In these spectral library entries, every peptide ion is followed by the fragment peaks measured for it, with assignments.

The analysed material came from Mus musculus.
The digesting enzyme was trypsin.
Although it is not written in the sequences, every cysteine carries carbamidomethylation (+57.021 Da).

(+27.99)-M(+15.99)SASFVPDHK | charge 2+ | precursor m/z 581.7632
* 101.071;14
* 102.055;12
* 110.072;36 <H immonium>
* 120.081;16 <F immonium>
* 129.102;45 <y1-H2O+>
* 130.086;23 <y1-NH3+>
* 136.076;22
* 147.113;31 <y1+>
* 175.120;33
* 176.037;26 <b1+>
* 201.123;14
* 213.087;11 <internal PD>
* 245.058;49 <b2-H2O+>
* 263.069;39 <b2+>
* 266.160;17 <y2-H2O+>
* 272.171;13
* 284.172;60 <y2+>
* 288.101;13
* 298.084;13
* 316.096;36 <b3-H2O+>
* 326.111;12
* 334.106;27 <b3+>
* 350.146;18 <internal PDH>
* 368.155;13
* 403.129;28 <b4-H2O+>
* 421.138;12 <b4+>
* 447.210;18
* 478.242;24 <y4-H2O+>
* 493.228;11
* 496.252;100 <y4+>
* 511.231;21
* 528.748;13
* 550.195;12 <b5-H2O+>
* 564.286;11
* 595.320;23 <y5+>
* 707.382;21
* 733.364;20
* 742.386;17 <y6+>
* 829.419;48 <y7+>
* 893.414;19
Certainty: 0.90